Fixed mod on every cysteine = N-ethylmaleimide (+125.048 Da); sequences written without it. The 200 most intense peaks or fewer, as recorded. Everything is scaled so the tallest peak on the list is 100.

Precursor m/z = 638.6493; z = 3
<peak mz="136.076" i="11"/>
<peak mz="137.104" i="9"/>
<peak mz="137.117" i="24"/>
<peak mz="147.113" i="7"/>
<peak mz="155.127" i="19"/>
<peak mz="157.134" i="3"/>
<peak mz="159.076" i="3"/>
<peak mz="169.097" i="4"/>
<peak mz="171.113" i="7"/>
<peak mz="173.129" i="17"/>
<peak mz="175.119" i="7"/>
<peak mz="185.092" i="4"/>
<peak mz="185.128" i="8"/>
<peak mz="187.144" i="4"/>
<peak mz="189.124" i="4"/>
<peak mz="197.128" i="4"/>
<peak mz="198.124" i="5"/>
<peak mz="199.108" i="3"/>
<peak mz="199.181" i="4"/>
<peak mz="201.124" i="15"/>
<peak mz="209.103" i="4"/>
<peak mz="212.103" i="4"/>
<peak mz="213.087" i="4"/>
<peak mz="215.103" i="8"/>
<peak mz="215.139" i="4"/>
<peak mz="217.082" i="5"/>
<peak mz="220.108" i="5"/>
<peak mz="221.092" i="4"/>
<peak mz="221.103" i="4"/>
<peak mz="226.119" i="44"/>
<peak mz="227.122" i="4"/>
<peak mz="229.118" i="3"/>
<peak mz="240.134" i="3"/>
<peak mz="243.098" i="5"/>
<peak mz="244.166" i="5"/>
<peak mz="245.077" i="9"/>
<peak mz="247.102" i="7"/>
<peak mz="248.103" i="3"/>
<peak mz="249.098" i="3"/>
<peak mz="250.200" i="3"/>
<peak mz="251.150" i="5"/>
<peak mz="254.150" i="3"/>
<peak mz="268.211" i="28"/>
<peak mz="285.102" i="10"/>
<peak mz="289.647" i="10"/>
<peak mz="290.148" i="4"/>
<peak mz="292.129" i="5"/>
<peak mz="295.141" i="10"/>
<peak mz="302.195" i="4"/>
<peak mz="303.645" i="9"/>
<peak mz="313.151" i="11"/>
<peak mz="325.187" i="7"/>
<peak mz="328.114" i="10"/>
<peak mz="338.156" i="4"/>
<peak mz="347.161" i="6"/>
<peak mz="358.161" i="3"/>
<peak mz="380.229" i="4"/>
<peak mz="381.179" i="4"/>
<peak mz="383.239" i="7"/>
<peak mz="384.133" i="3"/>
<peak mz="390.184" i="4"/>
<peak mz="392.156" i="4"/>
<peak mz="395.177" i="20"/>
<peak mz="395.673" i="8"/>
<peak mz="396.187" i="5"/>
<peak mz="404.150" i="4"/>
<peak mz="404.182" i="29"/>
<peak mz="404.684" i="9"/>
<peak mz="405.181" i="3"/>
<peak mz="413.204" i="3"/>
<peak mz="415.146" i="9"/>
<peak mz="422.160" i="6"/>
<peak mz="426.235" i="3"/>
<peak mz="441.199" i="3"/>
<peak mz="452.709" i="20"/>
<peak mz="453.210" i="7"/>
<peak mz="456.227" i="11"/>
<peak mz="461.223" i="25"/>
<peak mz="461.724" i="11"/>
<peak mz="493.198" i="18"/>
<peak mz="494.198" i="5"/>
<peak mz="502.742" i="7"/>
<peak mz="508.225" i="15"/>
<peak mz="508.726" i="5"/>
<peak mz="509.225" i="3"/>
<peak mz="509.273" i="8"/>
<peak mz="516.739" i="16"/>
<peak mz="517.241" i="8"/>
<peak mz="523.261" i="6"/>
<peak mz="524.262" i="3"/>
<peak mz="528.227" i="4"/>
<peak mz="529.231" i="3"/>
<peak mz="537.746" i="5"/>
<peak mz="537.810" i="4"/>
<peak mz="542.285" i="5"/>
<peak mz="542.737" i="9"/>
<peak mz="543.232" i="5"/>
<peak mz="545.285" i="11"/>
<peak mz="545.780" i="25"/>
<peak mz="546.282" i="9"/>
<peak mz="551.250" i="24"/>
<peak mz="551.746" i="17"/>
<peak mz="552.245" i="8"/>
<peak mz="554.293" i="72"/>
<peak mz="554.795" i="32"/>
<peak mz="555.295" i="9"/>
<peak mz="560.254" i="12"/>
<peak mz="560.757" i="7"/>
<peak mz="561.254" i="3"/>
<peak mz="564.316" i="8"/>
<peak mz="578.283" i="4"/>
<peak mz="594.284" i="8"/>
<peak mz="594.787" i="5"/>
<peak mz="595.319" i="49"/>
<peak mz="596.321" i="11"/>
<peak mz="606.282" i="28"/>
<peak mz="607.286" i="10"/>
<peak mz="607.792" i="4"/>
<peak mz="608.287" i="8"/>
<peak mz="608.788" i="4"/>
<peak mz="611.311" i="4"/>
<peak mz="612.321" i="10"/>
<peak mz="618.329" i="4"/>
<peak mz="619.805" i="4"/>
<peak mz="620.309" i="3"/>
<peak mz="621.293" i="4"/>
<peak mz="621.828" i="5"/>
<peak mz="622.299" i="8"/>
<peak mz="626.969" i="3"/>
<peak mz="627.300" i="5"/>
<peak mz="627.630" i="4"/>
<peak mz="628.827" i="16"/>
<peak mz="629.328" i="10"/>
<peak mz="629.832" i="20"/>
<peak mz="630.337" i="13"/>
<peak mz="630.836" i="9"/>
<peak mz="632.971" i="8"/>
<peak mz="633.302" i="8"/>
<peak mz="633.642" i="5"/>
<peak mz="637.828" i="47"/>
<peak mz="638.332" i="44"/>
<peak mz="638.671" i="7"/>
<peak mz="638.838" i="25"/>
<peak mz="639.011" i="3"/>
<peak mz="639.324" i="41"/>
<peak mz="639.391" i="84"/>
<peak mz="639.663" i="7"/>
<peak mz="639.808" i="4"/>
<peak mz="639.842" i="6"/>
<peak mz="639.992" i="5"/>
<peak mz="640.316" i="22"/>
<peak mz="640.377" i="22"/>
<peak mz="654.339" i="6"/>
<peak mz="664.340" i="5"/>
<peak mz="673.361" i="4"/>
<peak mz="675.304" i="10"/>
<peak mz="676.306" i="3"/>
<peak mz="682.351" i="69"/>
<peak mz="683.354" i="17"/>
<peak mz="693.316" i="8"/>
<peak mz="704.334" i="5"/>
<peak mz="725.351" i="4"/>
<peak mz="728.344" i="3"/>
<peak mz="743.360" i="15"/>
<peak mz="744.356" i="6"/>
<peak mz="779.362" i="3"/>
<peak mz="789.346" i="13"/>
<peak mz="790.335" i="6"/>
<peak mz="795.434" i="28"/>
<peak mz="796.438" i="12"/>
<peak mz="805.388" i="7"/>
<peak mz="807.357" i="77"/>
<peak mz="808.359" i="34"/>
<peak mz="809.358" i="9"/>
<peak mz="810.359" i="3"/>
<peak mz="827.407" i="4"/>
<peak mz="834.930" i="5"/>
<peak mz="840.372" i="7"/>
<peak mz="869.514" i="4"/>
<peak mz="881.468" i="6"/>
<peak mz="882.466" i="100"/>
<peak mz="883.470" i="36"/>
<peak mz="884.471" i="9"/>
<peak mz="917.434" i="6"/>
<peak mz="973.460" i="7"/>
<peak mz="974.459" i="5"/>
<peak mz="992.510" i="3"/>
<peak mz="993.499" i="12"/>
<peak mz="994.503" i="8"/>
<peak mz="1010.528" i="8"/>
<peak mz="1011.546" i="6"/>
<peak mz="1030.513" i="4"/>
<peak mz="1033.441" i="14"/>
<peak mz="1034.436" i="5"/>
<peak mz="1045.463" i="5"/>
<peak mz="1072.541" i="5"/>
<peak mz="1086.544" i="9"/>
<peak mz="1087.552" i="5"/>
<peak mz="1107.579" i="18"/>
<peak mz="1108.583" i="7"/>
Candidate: HM[Oxidation]HAISNPQSISPDDLK[Label:13C(6)15N(2)]
Assignment confidence: very strong, 98%
Runners-up: n/a
PTMs: oxidation on M2 and a heavy SILAC label on K17
Chemical formula: C74[13C]6H128N22[15N]2O28S
Calculated mass: 1912.9193 Da
Precursor mass error: +3.6 ppm
Intensity explained: 59%
Bond coverage: 14 of 16
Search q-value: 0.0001
Protein match: Nuclear pore complex protein Nup58 (Nup58, Q9VDV3)
Residues: 437-453
Organism: Drosophila melanogaster
Precursor neutral mass: 1912.926 Da
Marked peaks: y1-H2O (137.12), y1 (155.13), internal AI-CO (157.13), internal IS-CO (173.13), internal SP (185.09), internal AI (185.13), internal PQ-CO (198.12), internal IS (201.12), internal HA (209.10), internal NP (212.10), internal PD (213.09), b2-CH4SO (221.10), internal PQ (226.12), internal PQ M+1 (227.12), internal DL (229.12), b4++ (247.10), y2-H2O (250.20), y2 (268.21), b2 (285.10), y5-NH3++ (289.65), y5-NH3++ M+1 (290.15), internal PQS-H2O (295.14), b5++ (303.65), internal PQS (313.15), internal PDD (328.11), b6-H2O++ (338.16), b6++ (347.16), b3-CH4SO (358.16), y3 (383.24), b7-H2O++ (395.18), b7-NH3++ (395.67), b3-H2O (404.15), b7++ (404.18), b7++ M+1 (404.68), internal ISPD (413.20), internal SPDD (415.15), b3 (422.16), internal PQSI (426.24), internal PDDL (441.20), b8++ (452.71), b8++ M+1 (453.21), b4 (493.20), b4 M+1 (494.20), b9-NH3++ (508.23), b9-NH3++ M+1 (508.73), b9-NH3++ M+2 (509.23), b9++ (516.74), b9++ M+1 (517.24), b5-CH4SO (542.29), y10-H2O++ (545.29), y10-NH3++ (545.78), y10-NH3++ M+1 (546.28), b10-H2O++ (551.25), y10++ (554.29), y10++ M+1 (554.80), y10++ M+2 (555.30), b10++ (560.25), b10++ M+1 (560.76), b10++ M+2 (561.25), y5 (595.32), y5 M+1 (596.32), b5 (606.28), b5 M+1 (607.29), y11++ (611.31), parent-NH3+++ (632.97), parent-NH3+++ M+1 (633.30), y6-H2O (664.34), b6-H2O (675.30), b6-H2O M+1 (676.31), y6 (682.35), y6 M+1 (683.35), b6 (693.32), b7-CH4SO (743.36), b7-CH4SO M+1 (744.36), a7 (779.36), b7-H2O (789.35), b7-NH3 (790.34), y7 (795.43), y7 M+1 (796.44), b7 (807.36), b7 M+1 (808.36), b7 M+2 (809.36), b7 M+3 (810.36), y8 (882.47), y8 M+1 (883.47), y8 M+2 (884.47), y9-H2O (992.51), y9-NH3 (993.50), y9-NH3 M+1 (994.50), y9 (1010.53), y10 (1107.58), y10 M+1 (1108.58)

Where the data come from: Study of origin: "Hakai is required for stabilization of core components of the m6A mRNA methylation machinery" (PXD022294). The sample was taken from Drosophila melanogaster. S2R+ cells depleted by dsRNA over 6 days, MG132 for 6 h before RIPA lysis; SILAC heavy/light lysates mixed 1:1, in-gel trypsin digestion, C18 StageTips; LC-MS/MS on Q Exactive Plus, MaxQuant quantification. The peptides result from digestion with trypsin. Instrument used: Q Exactive Plus. Fragmentation used: HCD.